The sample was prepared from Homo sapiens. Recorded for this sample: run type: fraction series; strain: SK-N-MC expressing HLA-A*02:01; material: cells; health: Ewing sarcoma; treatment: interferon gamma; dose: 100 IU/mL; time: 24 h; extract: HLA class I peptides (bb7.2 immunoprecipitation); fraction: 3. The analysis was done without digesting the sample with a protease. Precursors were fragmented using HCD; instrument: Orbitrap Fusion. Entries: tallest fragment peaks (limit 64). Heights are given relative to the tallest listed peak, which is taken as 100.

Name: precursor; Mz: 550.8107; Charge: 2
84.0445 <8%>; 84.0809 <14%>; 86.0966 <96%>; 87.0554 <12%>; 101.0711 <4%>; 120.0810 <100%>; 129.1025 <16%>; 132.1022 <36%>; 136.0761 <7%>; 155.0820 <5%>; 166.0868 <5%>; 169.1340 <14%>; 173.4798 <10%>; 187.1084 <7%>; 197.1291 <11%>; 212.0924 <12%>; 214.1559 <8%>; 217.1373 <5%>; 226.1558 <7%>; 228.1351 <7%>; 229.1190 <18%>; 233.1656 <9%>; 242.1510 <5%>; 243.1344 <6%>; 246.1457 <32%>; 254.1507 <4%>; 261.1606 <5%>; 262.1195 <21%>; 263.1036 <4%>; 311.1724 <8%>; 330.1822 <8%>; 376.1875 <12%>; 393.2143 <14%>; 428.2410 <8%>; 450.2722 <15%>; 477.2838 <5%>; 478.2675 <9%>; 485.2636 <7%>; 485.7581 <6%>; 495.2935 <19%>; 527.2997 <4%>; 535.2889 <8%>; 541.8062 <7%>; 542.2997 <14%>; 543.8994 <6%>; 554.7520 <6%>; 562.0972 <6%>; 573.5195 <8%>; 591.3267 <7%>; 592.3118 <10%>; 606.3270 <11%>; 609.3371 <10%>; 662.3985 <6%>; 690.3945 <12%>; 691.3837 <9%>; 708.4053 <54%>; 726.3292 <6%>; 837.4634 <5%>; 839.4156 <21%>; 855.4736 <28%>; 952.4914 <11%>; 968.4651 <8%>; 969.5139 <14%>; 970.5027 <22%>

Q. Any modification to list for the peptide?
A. No reportable modification.

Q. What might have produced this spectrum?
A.
1. QLGPVGGVFNL (very high)

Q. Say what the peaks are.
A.
ion	m/z
y1	132.1022
y2	246.1457
y3	393.2143
y6	606.3270
b2	242.1510
b5	495.2935
b7	609.3371
b8	708.4053
b9	855.4736
b10	969.5139
y2-H2O	228.1351
y2-NH3	229.1190
y3-NH3	376.1875
b5-H2O	477.2838
b5-NH3	478.2675
b6-NH3	535.2889
b7-H2O	591.3267
b7-NH3	592.3118
b8-H2O	690.3945
b8-NH3	691.3837
b9-H2O	837.4634
b10-NH3	952.4914
a1	101.0711
a2	214.1559
parent-H2O++	541.8062
parent-NH3++	542.2997
GP internal	155.0820
PV-CO internal	169.1340
PV internal	197.1291
GPV internal	254.1507
FN internal	262.1195
GPVG internal	311.1724
imm(Q-NH3)	84.0445
imm(L/I)	86.0966
imm(N)	87.0554
imm(F)	120.0810

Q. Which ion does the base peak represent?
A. You are looking at imm(F) at m/z 120.0810, which corresponds to the immonium ion of phenylalanine.